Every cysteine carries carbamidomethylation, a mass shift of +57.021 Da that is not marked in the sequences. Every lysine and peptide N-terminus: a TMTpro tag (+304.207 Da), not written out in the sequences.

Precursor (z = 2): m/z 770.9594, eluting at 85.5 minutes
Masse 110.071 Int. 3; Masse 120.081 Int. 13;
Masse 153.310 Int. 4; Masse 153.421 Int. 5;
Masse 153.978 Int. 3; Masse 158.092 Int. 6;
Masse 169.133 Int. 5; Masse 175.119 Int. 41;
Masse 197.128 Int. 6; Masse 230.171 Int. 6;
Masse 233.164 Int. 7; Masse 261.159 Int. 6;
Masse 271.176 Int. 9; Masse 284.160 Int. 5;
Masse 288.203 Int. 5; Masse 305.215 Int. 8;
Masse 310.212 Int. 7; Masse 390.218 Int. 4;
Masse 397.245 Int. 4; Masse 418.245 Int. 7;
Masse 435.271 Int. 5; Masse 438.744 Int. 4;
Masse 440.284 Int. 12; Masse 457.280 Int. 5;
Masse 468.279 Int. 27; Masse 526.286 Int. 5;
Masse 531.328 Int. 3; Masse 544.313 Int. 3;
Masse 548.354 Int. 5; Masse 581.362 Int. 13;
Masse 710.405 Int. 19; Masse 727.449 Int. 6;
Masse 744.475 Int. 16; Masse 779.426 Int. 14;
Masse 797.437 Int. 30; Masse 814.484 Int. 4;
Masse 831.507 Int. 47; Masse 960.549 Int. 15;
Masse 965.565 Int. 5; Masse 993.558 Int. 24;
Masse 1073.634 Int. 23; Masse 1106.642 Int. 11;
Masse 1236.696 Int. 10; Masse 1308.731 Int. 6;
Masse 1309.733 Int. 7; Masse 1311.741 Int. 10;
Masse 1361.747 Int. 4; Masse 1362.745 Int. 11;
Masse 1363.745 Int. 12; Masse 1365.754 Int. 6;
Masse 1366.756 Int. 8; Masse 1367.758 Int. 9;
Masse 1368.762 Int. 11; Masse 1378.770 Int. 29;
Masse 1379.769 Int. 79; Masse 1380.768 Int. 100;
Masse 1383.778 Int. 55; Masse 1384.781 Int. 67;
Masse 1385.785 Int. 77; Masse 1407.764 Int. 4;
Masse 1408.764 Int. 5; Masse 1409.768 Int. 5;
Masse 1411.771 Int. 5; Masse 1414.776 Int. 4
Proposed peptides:
1. YIESPVLFLR, probability 0.99
Share of listed intensity explained: 40%
Bond coverage: 8 of 9
Interpreted peaks: [(175.119, "y1 +R"), (288.203, "y2 +L"), (435.271, "y3 +F"), (548.354, "y4 +L"), (744.475, "y6 +PV"), (831.507, "y7 +S"), (960.549, "y8 +E"), (1073.634, "y9 +I"), (468.279, "b1 +Y"), (581.362, "b2 +I"), (710.405, "b3 +E"), (797.437, "b4 +S"), (993.558, "b6 +PV"), (1106.642, "b7 +L"), (158.092, "y1-NH3"), (271.176, "y2-NH3"), (418.245, "y3-NH3"), (531.328, "y4-NH3"), (727.449, "y6-NH3"), (814.484, "y7-NH3"), (779.426, "b4-H2O"), (440.284, "a1"), (965.565, "a6"), (284.160, "internal SPV"), (310.212, "internal PVL"), (397.245, "internal SPVL"), (457.280, "internal PVLF"), (120.081, "Imm-F"), (305.215, "cleaved tag")]

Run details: Sample from Homo sapiens. Sample details: material: cells. The proteins were cleaved with trypsin. These are HCD spectra.